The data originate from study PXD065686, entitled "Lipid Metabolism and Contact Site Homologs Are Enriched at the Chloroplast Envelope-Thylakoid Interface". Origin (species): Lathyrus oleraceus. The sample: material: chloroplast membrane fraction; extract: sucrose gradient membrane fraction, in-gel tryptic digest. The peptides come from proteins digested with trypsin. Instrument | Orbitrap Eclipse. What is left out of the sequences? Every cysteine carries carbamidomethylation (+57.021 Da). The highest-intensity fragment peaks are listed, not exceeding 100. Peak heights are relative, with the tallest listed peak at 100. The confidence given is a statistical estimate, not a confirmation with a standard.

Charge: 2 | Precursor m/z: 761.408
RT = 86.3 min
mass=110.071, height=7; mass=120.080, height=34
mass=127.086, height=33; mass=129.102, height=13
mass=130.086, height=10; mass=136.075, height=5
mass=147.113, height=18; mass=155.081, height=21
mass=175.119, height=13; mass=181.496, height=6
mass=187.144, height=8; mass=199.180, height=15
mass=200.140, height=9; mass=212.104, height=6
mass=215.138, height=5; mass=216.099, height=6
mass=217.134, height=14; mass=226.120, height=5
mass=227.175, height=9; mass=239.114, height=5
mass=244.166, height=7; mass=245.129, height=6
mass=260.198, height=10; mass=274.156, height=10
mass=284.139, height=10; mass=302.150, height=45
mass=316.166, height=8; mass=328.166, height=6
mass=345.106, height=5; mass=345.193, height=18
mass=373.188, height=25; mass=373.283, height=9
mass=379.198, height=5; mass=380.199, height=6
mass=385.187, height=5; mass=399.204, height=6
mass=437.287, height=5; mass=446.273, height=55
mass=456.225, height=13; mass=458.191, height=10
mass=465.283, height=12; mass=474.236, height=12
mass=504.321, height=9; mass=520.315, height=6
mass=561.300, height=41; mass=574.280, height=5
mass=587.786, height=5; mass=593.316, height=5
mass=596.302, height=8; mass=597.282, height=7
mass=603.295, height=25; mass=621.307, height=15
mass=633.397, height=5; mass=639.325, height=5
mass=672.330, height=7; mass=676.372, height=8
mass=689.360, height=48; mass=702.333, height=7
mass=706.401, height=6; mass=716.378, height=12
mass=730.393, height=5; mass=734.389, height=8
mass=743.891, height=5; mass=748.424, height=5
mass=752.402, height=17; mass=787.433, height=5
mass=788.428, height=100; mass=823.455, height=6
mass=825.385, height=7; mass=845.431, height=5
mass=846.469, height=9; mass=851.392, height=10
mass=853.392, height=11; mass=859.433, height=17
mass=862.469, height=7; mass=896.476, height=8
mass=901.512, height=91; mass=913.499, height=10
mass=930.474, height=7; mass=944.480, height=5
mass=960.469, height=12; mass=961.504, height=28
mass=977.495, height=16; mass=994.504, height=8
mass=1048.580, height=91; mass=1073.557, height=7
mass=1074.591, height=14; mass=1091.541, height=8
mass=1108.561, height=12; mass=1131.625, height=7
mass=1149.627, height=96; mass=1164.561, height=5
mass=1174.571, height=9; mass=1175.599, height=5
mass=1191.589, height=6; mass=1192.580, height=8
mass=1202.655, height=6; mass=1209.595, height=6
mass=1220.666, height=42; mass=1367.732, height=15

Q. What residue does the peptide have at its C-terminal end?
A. R, arginine.

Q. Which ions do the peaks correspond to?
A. {"imm F": 120.080, "a2": 127.086, "b2": 155.081, "y1": 175.119, "int TL-CO": 187.144, "int TL": 215.138, "int PF-CO": 217.134, "int PF": 245.129, "a3": 274.156, "b3-H2O": 284.139, "b3": 302.150, "int PFA": 316.166, "a4": 345.193, "b4": 373.188, "y4": 446.273, "b5-H2O": 456.225, "b5": 474.236, "y5": 561.300, "b6-H2O": 603.295, "b6": 621.307, "y6-NH3": 672.330, "y6": 689.360, "b7-H2O": 716.378, "b7": 734.389, "prec-H2O 2+": 752.402, "y7": 788.428, "y8": 901.512, "y9": 1048.580, "y10-H2O": 1131.625, "y10": 1149.627, "y11-H2O": 1202.655, "y11": 1220.666, "y12": 1367.732}

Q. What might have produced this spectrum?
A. GPFATFIVQN[Deamidated]GTLR
Certainty: 99%

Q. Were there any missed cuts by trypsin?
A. Missed sites: 0.

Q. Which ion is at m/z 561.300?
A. At m/z 561.300: y5, corresponding to the last 5 residues (NGTLR), charge 1+.

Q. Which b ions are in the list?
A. b2, b3, b4, b5, b6 and b7.